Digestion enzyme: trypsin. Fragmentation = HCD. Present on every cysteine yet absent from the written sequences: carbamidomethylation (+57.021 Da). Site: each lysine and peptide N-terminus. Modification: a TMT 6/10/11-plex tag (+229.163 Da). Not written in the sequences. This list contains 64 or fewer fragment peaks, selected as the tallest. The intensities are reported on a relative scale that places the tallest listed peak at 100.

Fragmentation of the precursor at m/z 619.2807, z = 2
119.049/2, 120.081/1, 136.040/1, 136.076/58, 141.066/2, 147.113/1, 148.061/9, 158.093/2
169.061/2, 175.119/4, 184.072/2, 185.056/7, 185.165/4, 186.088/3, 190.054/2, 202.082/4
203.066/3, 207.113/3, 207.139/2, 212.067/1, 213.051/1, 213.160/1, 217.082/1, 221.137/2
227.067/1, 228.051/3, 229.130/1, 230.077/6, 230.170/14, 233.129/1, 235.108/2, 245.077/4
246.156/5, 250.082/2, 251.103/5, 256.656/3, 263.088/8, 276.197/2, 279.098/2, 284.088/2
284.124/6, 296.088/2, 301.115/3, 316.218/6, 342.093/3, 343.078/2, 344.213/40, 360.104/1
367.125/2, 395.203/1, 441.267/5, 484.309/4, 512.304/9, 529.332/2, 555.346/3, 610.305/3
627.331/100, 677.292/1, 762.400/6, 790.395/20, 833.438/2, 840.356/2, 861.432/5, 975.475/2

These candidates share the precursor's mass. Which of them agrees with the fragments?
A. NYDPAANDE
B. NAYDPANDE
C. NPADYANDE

Choose C, NPADYANDE.

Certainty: 0.99
Assigned peaks:
m/z 627.331: b4
m/z 136.076: imm. Y
m/z 344.213: b1
m/z 790.395: b5
m/z 230.170: tag ion
m/z 512.304: b3
m/z 148.061: y1
m/z 263.088: y2
m/z 316.218: a1
m/z 762.400: a5
m/z 230.077: internal-ND
m/z 284.124: internal-PAD
m/z 861.432: b6
m/z 251.103: internal-DY-28
m/z 441.267: b2
m/z 245.077: y2-18
m/z 202.082: internal-ND-28
m/z 484.309: a3
m/z 186.088: internal-AN
m/z 207.113: internal-YA-28
m/z 610.305: b4-17
m/z 301.115: internal-AND
m/z 279.098: internal-DY
m/z 235.108: internal-YA
m/z 833.438: a6
m/z 158.093: internal-AN-28
m/z 975.475: b7
m/z 360.104: y3-17